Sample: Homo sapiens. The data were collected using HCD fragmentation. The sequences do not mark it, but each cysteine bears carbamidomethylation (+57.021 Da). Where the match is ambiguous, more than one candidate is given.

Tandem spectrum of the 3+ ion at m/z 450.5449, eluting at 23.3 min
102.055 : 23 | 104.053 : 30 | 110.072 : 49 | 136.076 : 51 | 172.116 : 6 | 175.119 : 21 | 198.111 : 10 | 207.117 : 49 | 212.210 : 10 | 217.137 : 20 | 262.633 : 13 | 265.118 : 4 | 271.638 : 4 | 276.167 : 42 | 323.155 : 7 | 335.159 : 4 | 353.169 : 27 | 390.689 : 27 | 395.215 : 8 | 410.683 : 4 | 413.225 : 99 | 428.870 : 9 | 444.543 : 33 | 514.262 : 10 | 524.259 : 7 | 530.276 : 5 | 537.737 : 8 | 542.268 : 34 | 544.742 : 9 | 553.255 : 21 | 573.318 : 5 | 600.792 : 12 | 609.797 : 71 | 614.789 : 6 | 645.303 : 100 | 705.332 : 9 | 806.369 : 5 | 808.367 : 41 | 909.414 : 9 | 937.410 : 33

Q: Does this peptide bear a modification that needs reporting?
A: No modifications to list.

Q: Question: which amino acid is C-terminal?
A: R, that is, arginine.

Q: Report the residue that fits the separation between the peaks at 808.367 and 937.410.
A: Between the peaks lies a gap of 129.043, matching glutamate (E), for which the residue mass is 129.043.

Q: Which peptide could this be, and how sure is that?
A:
#1 MLREDYEHTR [90%]

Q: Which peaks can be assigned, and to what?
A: 102.055 (imm(E)), 104.053 (imm(M)), 110.072 (imm(H)), 136.076 (imm(Y)), 175.119 (y1), 198.111 (y3-H2O²⁺), 207.117 (y3²⁺), 217.137 (a2), 262.633 (y4-H2O²⁺), 271.638 (y4²⁺), 276.167 (y2), 323.155 (b5²⁺), 353.169 (y5²⁺), 395.215 (y3-H2O), 410.683 (y6²⁺), 413.225 (y3), 444.543 (parent-H2O³⁺), 514.262 (internal LRED), 524.259 (y4-H2O), 530.276 (b4), 537.737 (b8²⁺), 542.268 (y4), 544.742 (y8-NH3²⁺), 553.255 (y8²⁺), 600.792 (y9-H2O²⁺), 609.797 (y9²⁺), 645.303 (b5), 705.332 (y5), 808.367 (b6), 909.414 (a7), 937.410 (b7)

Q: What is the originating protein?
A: Autism susceptibility gene 2 protein (AUTS2, Q8WXX7), residues 1157 to 1166.

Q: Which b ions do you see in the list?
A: b4, b5, b6, b7 and b8.

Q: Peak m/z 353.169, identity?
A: The ion at m/z 353.169 is y5²⁺, corresponding to the last 5 residues (YEHTR), charge 2+.

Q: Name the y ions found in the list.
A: y1, y2, y3, y4, y5, y6, y8 and y9.